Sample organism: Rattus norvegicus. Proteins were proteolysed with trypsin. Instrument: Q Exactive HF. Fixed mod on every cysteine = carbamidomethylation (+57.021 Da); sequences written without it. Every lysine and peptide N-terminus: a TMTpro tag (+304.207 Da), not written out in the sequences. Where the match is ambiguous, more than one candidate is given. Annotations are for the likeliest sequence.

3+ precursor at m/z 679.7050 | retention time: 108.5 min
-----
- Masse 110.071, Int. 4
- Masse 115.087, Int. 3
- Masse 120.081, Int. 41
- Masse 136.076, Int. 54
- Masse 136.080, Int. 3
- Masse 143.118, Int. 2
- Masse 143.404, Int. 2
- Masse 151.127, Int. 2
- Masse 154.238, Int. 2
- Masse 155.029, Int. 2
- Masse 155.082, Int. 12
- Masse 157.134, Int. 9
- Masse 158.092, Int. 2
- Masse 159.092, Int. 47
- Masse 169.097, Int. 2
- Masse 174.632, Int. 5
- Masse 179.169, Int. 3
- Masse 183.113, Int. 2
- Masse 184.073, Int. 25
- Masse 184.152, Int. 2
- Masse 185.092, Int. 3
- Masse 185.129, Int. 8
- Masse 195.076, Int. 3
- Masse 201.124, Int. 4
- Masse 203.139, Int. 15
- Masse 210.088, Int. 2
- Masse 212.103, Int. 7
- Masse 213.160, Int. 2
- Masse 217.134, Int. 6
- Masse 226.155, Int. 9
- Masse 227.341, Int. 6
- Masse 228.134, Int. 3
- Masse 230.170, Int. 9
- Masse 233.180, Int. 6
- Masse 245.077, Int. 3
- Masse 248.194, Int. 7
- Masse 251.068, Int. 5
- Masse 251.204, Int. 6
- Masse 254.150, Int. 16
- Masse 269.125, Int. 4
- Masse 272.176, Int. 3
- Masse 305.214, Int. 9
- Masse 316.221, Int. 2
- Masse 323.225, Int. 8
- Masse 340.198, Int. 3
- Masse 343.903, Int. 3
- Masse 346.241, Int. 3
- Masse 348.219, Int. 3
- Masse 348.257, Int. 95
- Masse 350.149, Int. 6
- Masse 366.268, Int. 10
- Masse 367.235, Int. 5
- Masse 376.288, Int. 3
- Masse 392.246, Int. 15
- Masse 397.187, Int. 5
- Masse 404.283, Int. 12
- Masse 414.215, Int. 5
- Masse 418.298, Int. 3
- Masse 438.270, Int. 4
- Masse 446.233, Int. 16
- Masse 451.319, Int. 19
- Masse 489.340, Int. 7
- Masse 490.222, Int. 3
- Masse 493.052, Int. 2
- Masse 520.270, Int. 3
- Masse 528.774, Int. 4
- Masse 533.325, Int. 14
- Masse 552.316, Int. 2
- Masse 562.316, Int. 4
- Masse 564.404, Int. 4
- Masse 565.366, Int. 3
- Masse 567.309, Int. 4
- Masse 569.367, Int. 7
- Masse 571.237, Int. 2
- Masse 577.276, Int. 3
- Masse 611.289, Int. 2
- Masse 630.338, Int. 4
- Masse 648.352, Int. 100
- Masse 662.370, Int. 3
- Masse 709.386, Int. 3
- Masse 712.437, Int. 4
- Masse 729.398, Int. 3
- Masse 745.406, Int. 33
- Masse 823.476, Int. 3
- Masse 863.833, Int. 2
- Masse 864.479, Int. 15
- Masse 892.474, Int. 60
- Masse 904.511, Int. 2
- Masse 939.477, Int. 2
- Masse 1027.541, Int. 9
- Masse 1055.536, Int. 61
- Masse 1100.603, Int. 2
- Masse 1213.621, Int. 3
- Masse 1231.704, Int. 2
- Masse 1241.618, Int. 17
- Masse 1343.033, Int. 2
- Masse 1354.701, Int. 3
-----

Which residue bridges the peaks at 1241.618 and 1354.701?
Observed difference: 113.083. Matching residue: leucine or isoleucine (L/I). Residue mass: 113.084.

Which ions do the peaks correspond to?
203.14 → y2 +AL
316.22 → y3 +L
569.37 → y6 +PGV
404.28 → b1 +V
533.33 → b2 +E
648.35 → b3 +D
745.41 → b4 +P
892.47 → b5 +F
1055.54 → b6 +Y
1241.62 → b7 +W
1354.70 → b8 +I
185.13 → y2-H2O
630.34 → b3-H2O
376.29 → a1
864.48 → a5
1027.54 → a6
1213.62 → a7
155.08 → int PG
212.10 → int NP
213.16 → int VL
228.13 → int IN
245.08 → int ED
254.15 → int PGV
269.13 → int NPG
350.15 → int YW
367.24 → int PGVL
414.22 → int WIN
438.27 → int PGVLA
577.28 → int YWIN
120.08 → imm. F
136.08 → imm. Y
159.09 → imm. W
305.21 → cleaved tag

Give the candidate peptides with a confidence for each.
- VEDPFYWINPGVLAL, probability 99%

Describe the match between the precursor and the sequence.
We calculate m/z 679.7054, so the error is -0.6 ppm.

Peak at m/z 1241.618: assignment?
What appears at m/z 1241.618 is b7, namely the first 7 residues (VEDPFYW), charge 1+.